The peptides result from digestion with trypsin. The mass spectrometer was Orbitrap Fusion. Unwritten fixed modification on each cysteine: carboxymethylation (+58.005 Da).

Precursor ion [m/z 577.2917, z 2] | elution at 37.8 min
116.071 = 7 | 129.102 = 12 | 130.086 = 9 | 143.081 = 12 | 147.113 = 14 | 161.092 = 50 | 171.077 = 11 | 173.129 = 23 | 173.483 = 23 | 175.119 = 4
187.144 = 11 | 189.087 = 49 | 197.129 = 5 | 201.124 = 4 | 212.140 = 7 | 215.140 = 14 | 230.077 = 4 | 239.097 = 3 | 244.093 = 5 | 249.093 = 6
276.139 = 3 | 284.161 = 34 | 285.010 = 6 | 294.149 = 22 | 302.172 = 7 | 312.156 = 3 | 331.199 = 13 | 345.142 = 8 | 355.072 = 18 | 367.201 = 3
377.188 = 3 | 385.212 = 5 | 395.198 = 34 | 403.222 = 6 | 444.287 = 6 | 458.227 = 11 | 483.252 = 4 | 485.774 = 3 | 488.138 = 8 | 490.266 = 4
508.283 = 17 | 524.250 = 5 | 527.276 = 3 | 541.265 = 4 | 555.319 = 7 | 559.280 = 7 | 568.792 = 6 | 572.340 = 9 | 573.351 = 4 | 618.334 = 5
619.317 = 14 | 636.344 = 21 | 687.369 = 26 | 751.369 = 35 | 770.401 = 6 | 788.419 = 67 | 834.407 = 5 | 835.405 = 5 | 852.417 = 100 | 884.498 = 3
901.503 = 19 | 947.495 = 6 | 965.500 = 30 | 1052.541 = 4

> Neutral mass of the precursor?
That works out to 1152.569 Da: (m/z − 1.00728) × 2.

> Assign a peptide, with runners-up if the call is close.
TSITDQLTM[Oxidation]K, 0.99

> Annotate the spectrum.
129.102 = y1-H2O, 130.086 = y1-NH3, 147.113 = y1, 161.092 = a2, 171.077 = b2-H2O, 173.129 = internal-SI-CO, 187.144 = internal-IT-CO, 189.087 = b2, 197.129 = internal-IT-H2O, 201.124 = internal-SI, 215.140 = internal-IT, 244.093 = internal-DQ, 249.093 = internal-TM[Oxidation], 276.139 = y2-H2O, 284.161 = b3-H2O, 294.149 = y2, 302.172 = b3, 331.199 = y3-CH4SO, 345.142 = internal-TDQ, 377.188 = y3-H2O, 385.212 = b4-H2O, 395.198 = y3, 403.222 = b4, 458.227 = internal-ITDQ, 483.252 = y8 2+, 490.266 = y4-H2O, 508.283 = y4, 572.340 = y5-CH4SO, 618.334 = y5-H2O, 619.317 = y5-NH3, 636.344 = y5, 687.369 = y6-CH4SO, 751.369 = y6, 788.419 = y7-CH4SO, 834.407 = y7-H2O, 835.405 = y7-H2O isotope, 852.417 = y7, 901.503 = y8-CH4SO, 947.495 = y8-H2O, 965.500 = y8, 1052.541 = y9

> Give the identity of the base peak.
mz=852.417; ion=y7; description=the last 7 residues (TDQLTMK), charge 1+

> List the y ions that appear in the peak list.
y1, y2, y3, y4, y5, y6, y7, y8 and y9.

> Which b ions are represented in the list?
b2, b3 and b4.